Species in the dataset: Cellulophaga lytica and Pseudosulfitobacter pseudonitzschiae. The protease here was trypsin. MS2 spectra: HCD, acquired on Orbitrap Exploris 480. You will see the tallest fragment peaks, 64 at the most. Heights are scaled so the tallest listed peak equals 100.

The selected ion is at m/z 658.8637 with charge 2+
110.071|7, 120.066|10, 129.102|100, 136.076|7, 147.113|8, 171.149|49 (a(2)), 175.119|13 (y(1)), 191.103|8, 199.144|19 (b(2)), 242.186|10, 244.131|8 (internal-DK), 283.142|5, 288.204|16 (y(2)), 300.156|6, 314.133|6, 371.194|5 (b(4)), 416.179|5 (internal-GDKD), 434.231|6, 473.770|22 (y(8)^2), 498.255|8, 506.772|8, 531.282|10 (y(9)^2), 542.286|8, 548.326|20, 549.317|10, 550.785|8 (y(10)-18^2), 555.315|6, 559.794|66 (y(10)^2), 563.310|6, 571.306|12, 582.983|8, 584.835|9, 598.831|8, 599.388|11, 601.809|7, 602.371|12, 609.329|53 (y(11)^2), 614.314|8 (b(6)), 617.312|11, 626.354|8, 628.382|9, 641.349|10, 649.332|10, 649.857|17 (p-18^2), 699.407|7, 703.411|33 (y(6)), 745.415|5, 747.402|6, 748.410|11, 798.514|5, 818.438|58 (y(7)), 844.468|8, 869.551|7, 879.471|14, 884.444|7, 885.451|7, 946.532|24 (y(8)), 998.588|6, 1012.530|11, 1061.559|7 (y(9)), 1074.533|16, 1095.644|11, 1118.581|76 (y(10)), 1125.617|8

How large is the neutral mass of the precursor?
1315.713 Da [(m/z − 1.00728) × 2].

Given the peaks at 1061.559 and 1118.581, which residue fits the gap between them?
Delta = 57.022; match: glycine (G) (residue mass 57.021).

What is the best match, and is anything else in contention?
VVGDKDTSLNLR (very high)

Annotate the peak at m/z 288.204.
You are looking at y(2) at m/z 288.204, which corresponds to the last 2 residues (LR), charge 1+.

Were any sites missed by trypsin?
The sequence shows 1: after K5.

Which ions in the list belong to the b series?
b2, b4 and b6.

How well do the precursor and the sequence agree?
m/z calculated: 658.8621. Resulting error: +2.5 ppm.